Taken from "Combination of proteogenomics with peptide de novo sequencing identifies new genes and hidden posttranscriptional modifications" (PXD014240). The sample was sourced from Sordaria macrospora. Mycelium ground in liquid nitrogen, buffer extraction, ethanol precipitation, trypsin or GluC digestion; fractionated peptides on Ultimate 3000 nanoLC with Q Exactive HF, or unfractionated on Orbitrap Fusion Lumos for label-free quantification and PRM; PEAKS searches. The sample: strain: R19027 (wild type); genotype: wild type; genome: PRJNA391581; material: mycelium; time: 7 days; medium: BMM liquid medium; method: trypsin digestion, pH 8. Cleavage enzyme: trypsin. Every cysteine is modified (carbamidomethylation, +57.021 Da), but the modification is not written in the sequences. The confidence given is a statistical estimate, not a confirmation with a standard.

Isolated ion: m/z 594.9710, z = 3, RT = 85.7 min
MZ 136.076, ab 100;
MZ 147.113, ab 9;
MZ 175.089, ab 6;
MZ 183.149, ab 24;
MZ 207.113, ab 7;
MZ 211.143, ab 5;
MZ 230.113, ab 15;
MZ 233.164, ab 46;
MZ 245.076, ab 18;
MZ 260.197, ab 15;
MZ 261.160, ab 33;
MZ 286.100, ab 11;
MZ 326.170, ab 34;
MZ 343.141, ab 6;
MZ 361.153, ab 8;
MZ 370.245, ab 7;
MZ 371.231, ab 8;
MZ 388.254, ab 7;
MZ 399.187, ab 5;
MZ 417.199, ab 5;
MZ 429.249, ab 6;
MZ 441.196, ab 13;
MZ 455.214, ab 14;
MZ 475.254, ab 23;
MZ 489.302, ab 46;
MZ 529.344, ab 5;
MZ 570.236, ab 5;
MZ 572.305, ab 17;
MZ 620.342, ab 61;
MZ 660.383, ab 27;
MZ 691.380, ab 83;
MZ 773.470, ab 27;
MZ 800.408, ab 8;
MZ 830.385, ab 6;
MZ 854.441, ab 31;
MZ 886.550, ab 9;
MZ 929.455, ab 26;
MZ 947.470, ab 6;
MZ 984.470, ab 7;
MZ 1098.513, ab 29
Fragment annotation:
  147.113 y1
  260.197 y2
  388.254 y3
  489.302 y4
  620.342 y5
  691.380 y6
  854.441 y7
  1098.513 y9
  261.160 b2
  475.254 b4
  572.305 b5
  800.408 b7
  929.455 b8
  370.245 y3-H2O
  371.231 y3-NH3
  233.164 a2
  183.149 int PI-CO
  211.143 int PI
  230.113 int TQ
  245.076 int DE
  326.170 int DPI
  343.141 int MTQ-H2O
  361.153 int MTQ
  441.196 int DPID
  455.214 int PIDE
  136.076 immonium Y
Sequence: FLVDPIDEYAMTQLK
Match probability: 0.99
Calculated monoisotopic mass: 1781.8910 Da | Mass error: +0.1 ppm | Matched intensity: 84% | Backbone bonds with an ion: 12 of 14 | Protein's organism: Sordaria macrospora | Observed mass: 1781.891 Da | Residues the ladder does not order: F1-L2, V3-D4